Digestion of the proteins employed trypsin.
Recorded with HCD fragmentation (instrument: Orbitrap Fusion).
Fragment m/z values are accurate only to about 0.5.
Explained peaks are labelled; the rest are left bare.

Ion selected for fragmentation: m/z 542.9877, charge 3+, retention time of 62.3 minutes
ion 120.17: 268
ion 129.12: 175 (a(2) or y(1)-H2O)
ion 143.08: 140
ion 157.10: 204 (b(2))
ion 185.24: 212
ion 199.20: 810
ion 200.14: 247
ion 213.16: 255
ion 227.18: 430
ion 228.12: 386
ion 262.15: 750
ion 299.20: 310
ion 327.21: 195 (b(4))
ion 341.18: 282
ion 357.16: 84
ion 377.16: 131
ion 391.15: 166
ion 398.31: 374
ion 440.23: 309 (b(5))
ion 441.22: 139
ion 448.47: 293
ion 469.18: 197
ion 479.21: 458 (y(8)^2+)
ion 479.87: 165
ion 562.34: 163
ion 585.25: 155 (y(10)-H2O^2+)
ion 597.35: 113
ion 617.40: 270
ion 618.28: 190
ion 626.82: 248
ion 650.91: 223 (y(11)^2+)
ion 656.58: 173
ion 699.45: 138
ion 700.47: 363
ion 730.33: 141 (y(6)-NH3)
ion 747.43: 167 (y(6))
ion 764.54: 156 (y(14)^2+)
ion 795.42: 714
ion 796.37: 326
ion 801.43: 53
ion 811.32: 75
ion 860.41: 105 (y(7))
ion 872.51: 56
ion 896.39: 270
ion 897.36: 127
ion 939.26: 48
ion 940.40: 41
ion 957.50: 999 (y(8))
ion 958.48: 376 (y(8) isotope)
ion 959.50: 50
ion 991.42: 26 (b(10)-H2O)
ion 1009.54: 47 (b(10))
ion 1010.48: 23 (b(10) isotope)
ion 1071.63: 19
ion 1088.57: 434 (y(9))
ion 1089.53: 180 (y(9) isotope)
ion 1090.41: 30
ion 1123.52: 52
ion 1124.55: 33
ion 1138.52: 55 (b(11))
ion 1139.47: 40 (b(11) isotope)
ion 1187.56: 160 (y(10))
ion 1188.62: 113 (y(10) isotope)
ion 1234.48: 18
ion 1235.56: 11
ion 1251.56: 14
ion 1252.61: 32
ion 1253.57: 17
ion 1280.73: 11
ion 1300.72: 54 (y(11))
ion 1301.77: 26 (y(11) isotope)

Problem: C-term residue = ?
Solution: Lysine, i.e. K.

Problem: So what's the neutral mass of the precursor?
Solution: Taking the proton mass 1.00728 off the m/z and then multiplying by 3 gives 1625.941 Da.

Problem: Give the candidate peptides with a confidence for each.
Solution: VGGILVMPLEEKLTK
Assignment confidence: 0.99

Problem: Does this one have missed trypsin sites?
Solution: 1 left uncut: after K12.

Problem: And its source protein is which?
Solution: Protein-L-isoaspartate O-methyltransferase domain-containing protein 2 (Pcmtd2, Q8BHD8), residues 183 to 197.

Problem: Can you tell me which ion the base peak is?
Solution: Ion y(8) is the peak at m/z 957.50: the last 8 residues (PLEEKLTK), charge 1+.